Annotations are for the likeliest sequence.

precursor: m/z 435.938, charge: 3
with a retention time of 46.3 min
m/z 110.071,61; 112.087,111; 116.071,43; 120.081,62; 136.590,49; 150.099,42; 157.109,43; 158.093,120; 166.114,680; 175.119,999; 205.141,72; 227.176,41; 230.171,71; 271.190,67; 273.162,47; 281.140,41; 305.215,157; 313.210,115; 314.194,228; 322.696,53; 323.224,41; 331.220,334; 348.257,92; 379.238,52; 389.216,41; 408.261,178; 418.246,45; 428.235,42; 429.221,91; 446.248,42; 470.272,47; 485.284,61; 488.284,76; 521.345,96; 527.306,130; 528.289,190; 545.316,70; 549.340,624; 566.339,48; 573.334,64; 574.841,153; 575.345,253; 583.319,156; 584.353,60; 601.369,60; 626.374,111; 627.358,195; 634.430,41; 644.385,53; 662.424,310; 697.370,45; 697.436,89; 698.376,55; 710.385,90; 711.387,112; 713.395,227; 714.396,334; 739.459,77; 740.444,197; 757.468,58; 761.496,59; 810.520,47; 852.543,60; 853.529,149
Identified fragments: imm. R-NH3 112.09, y1-H2O 157.11, y1-NH3 158.09, y2²⁺ 166.11, y1 175.12, internal-IL 227.18, y4²⁺ 273.16, whole tag 305.22, y2-H2O 313.21, y2-NH3 314.19, y5²⁺ 322.70, y2 331.22, y6²⁺ 379.24, a1 408.26, y3-H2O 428.24, y3-NH3 429.22, y3 446.25, internal-VVDR 470.27, a2 521.35, y4-H2O 527.31, y4-NH3 528.29, y4 545.32, b2 549.34, y5-H2O 626.37, y5-NH3 627.36, a3 634.43, y5 644.39, b3 662.42, y6-H2O 739.46, y6-NH3 740.44, y6 757.47, b4 761.50, y7-H2O 852.54, y7-NH3 853.53
Top candidate: [TMTpro]-MILVVDRR (confidence 0.99)
Modified residues: a TMTpro tag on the N-terminus
Molecular formula: C51[13C]7H105N15[15N]2O14S
Bonds covered: 6 of 7
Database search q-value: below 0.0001
Measured neutral mass: 1304.792 Da

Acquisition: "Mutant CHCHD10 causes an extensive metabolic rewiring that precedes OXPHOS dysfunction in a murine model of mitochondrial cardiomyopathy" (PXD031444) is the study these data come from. Sample from Mus musculus. Digestion of the proteins employed trypsin. Instrument: Orbitrap Fusion Lumos; fragmentation: HCD.